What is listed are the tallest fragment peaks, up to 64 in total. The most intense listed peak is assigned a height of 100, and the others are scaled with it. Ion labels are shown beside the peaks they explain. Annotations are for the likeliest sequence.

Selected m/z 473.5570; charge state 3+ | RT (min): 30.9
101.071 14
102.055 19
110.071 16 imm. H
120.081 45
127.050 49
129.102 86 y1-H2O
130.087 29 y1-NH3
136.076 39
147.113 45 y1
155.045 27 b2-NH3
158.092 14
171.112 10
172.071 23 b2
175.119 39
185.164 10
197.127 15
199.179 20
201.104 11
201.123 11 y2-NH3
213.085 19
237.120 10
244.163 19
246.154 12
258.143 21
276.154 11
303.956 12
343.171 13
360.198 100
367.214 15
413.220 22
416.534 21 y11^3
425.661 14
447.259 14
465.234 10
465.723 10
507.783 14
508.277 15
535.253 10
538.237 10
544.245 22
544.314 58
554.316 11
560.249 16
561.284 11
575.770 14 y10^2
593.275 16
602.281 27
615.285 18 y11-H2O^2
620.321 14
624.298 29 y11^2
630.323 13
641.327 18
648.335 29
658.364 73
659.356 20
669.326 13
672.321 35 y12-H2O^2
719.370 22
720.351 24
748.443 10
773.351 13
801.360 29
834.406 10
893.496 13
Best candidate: GNPTVEVDLHTAK + a calcium ion in place of two protons (+37.947 Da) (site open) [40%]; alternatively QGKGTSSC[Carbamidomethyl]SLHEK [10%]; alternatively another sequence or form [50%]
The evidence is split between these peptides.

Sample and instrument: The sample was sourced from Mus musculus. Peptides were produced with trypsin as the protease. Fragmentation: HCD; instrument: Q Exactive HF.